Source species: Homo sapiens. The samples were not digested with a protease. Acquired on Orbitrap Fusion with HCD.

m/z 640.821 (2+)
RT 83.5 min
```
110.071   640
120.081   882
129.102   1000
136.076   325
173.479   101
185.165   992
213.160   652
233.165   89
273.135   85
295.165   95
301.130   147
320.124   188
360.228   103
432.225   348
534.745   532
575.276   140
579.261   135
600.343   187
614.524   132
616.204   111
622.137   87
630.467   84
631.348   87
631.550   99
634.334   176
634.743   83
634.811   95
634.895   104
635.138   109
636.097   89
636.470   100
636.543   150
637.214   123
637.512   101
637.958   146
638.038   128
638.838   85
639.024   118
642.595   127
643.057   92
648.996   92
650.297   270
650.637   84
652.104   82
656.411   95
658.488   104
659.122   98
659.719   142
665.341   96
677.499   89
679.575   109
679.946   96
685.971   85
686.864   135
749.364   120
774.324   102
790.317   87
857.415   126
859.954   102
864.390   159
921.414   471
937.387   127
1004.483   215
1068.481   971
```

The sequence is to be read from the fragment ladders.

Neutral precursor mass: 1279.627 Da, from m/z 640.821 at charge 2+.

With water plus a proton (19.018) as the starting point, the y ladder from the C-terminus reads:
y2 295.165: +276.147 = a gap that may be L/I + Y (this step gives no order)
y3 432.225: +137.060 = H
y4 579.261: +147.036 = M(+15.99)
y5 650.297: +71.036 = A
y6 749.364: +99.067 = V
y7 864.390: +115.026 = D
y8 921.414: +57.024 = G
y9 1068.481: +147.067 = F
Spacing between the final y ion and MH+: 212.15 = a gap that may be L/I + V (this step gives no order)

b series, read from the N-terminus, starting from a proton (1.007):
b2 213.160: +212.153 = a gap that may be L/I + V (this step gives no order)
b3 360.228: +147.068 = F
b ion 631.348: +271.120 = a gap that may be D + R (this step gives no order)

Combined: [212.153]FGDVAM(ox)H[276.147]. These steps give only the mass of each gap.

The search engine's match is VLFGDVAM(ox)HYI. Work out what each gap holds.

VL accounts for the 212.153 gap (calc. 212.152).
YI accounts for the 276.147 gap (calc. 276.147).
Peptide mass: 1279.627 Da (calculated).

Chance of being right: 99%
Ion assignments: imm(H) at 110.071, imm(F) at 120.081, imm(Y) at 136.076, a2 at 185.165, b2 at 213.160, int. HY-CO at 273.135, y2 at 295.165, int. HY at 301.130, int. FGD at 320.124, b3 at 360.228, y3 at 432.225, y9++ at 534.745, b10++ at 575.276, y4 at 579.261, b6 at 631.348, y5 at 650.297, y6 at 749.364, y8-CH4SO at 857.415, y7 at 864.390, y8 at 921.414, y9-CH4SO at 1004.483, y9 at 1068.481